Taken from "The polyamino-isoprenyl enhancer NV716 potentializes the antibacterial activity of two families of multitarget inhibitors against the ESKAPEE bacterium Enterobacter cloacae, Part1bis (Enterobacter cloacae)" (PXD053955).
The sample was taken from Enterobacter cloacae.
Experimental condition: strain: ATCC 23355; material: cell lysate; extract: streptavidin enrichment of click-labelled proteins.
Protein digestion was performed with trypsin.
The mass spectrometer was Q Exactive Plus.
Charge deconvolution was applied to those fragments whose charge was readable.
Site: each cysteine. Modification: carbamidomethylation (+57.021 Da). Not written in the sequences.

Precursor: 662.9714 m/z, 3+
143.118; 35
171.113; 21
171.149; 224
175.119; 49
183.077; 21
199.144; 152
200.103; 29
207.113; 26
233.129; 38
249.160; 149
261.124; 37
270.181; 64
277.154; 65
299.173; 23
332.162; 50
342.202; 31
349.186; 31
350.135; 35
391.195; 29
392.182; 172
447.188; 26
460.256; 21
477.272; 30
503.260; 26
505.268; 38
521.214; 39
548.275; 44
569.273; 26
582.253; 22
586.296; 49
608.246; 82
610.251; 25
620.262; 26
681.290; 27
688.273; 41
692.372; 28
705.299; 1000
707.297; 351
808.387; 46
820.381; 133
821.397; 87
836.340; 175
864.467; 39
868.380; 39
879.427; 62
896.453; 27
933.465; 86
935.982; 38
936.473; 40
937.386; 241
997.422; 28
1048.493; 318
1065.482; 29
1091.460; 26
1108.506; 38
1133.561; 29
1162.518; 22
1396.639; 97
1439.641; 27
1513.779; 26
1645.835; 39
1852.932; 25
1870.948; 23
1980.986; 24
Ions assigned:
mz,ion
705.299,y6
937.386,y8
171.149,a2
836.340,y7
199.144,b2
608.246,y5
270.181,b3
879.427,b8
332.162,internal-PYA
175.119,y1
808.387,b7
548.275,b5
688.273,y6-NH3
521.214,y4
233.129,internal-PY-CO
261.124,internal-PY
350.135,internal-AYD
143.118,internal-VA-CO
1133.561,b10-H2O
1439.641,y12
447.188,internal-AYDP
1091.460,y9-NH3
503.260,internal-PYAK[Carbamyl]
171.113,internal-VA
Call: VVAYDPYAK[Carbamyl]TMPSGCER
Confidence: 90%
Modifications: carbamylation on K9; Elemental formula: C85H131N23O28S2; Theoretical neutral mass: 1985.8975 Da; Precursor mass error: -2.6 ppm; Backbone bonds with an ion: 11 of 16; Neutral mass: 1985.892 Da